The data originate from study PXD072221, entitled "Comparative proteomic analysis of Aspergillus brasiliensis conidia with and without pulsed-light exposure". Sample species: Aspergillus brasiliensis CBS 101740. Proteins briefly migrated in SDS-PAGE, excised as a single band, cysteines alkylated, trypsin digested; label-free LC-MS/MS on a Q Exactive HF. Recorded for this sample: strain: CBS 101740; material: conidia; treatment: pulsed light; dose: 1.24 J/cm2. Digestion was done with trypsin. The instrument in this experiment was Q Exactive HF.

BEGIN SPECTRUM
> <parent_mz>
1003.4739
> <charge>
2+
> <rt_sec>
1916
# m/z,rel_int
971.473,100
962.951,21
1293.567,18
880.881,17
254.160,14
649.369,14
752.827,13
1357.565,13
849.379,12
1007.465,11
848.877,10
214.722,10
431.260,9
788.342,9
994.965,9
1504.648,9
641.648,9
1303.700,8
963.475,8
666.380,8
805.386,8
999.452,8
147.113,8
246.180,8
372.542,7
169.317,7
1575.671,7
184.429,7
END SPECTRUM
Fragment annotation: y1 +K = 147.11, y2 +V = 246.18, y4 +NA = 431.26, y6 +FA = 649.37, y9 +NED = 1007.47, b2 +RP = 254.16, b6 = 666.38, b9 +AM(ox)D = 999.45, b12 +NED = 1357.57, b13 +F = 1504.65, b13²⁺ = 752.83, b14 +A = 1575.67, b14²⁺ = 788.34, b16²⁺ +NA = 880.88, b12-CH4SO = 1293.57, a9 = 971.47, p-NH3²⁺ = 994.97
Sequence: RPGQINAM(ox)DNEDFANAVK, probability 90%
Chemical formula: C83H132N26O30S | Share of listed intensity explained: 72% | Bonds covered: 8 of 17 | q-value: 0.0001 | Species: Aspergillus brasiliensis | Observed mass: 2004.933 Da | Stretches of unproven order: R1-P2, G3-N6, A7-D9, N10-D12, N15-A16